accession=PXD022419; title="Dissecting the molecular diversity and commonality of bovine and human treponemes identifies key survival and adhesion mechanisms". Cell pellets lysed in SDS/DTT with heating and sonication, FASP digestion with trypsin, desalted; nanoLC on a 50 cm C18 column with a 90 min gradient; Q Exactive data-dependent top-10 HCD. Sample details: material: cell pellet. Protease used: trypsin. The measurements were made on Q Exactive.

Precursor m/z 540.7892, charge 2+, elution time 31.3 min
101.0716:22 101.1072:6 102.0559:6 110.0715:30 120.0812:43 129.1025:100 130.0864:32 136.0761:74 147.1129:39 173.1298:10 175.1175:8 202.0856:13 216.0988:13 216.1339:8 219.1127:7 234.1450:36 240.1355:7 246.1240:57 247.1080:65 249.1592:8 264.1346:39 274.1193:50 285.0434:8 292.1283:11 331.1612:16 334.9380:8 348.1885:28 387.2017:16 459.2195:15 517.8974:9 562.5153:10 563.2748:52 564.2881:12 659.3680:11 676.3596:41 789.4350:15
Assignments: 147.11 (y1 +K) | 234.15 (y2 +S) | 348.19 (y3 +N) | 563.27 (y5 +SQ) | 676.36 (y6 +L) | 789.44 (y7 +L) | 292.13 (b2 +QY) | 129.10 (y1-H2O) | 130.09 (y1-NH3) | 216.13 (y2-H2O) | 331.16 (y3-NH3) | 459.22 (y4-NH3) | 274.12 (b2-H2O) | 387.20 (b3-H2O) | 101.07 (a1) | 264.13 (a2) | 216.10 (SQ internal) | 101.11 (imm(K)) | 136.08 (imm(Y))
Proposed peptide: QYLLSQNSK [99%]
PTMs: none | Calculated mass: 1079.5611 Da | Precursor error: +2.5 ppm | Matched intensity: 66% | Bond coverage: 6 of 8 | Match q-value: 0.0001 | Measured neutral mass: 1079.564 Da | Stretches of unproven order: Q1-Y2, S5-Q6